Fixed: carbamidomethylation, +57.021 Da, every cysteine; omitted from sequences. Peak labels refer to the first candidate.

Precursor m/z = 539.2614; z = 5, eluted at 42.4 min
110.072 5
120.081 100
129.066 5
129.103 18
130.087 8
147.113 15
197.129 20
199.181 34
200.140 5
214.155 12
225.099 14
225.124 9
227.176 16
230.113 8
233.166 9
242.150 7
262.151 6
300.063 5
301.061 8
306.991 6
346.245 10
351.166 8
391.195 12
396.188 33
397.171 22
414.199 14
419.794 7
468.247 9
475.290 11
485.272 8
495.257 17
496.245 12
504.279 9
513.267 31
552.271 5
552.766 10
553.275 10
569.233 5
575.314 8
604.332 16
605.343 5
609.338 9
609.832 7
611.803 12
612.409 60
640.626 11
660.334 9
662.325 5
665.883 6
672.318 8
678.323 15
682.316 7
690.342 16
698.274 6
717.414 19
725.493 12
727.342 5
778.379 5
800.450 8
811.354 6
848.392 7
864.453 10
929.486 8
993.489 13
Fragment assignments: 110.072 = immonium H | 120.081 = immonium F | 129.103 = y1-H2O | 130.087 = y1-NH3 | 147.113 = y1 | 200.140 = int AK | 214.155 = a2 | 225.099 = int SH | 225.124 = b2-NH3 | 230.113 = int TQ | 242.150 = b2 | 346.245 = y3 | 396.188 = b4-H2O | 397.171 = b4-NH3 | 414.199 = b4 | 475.290 = y4 | 485.272 = a5 | 495.257 = b5-H2O | 496.245 = b5-NH3 | 513.267 = b5 | 552.271 = y9-H2O(2+) | 552.766 = y9-NH3(2+) | 604.332 = y5 | 611.803 = y10(2+) | 640.626 = y16(3+) | 660.334 = b6 | 662.325 = b12-H2O(2+) | 678.323 = y17(3+) | 717.414 = y6 | 727.342 = y18(3+) | 800.450 = y7-CH4SO | 848.392 = y14(2+) | 864.453 = y7 | 993.489 = y8
Matches: {"QIGDVFISHSQEETQEM[Oxidation]LEEAKK": "99%"}
Elemental formula: C114H182N30O43S; Theoretical neutral mass: 2691.2698 Da; Precursor mass error: +0.3 ppm; Explained intensity: 60%; Bond coverage: 14 of 22

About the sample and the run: The origin of the sample is Homo sapiens. Spectra were acquired by HCD fragmentation.